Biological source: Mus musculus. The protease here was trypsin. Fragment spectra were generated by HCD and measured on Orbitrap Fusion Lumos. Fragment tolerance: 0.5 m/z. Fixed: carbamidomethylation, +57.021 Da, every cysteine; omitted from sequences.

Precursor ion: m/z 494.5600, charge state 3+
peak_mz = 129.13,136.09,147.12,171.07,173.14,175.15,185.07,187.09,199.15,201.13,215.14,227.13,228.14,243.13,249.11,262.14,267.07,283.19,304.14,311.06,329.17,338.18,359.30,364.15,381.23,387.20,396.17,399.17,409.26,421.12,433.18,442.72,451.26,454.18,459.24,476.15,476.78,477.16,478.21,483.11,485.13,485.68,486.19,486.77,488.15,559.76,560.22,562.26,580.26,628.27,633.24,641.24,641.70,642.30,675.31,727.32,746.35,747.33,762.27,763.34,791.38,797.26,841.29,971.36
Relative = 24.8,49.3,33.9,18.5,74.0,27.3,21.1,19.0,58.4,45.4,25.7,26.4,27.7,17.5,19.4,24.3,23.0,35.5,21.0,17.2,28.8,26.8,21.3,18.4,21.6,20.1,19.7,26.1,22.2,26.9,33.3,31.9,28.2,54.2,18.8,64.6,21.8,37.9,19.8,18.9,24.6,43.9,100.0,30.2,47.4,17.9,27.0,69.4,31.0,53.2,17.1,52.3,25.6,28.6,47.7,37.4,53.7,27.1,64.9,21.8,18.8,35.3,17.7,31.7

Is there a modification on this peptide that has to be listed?
None to report.

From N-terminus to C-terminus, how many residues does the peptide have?
Number of residues: 13.

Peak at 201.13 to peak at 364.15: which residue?
A gap of 163.02 fits tyrosine (Y), residue mass 163.06.

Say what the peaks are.
175.15 → y1+ +R
797.26 → y7+
399.17 → y7++
442.72 → y8++ +S
971.36 → y9+ +S
486.19 → y9++
560.22 → y10++ +F
641.24 → y11++ +Y
201.13 → b2+ +SI
364.15 → b3+ +Y
215.14 → y2-NH3+
580.26 → b5-H2O+
173.14 → a2+
136.09 → imm. Y

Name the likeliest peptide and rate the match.
SIYFSSPEDHSGR
Assignment confidence: very high, 99%
Lower-ranked matches: nothing close

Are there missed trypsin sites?
None.

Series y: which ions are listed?
y1, y7, y8, y9, y10 and y11.

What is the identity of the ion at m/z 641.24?
Ion: y11++. m/z: 641.24. Corresponds to the last 11 residues (YFSSPEDHSGR), charge 2+.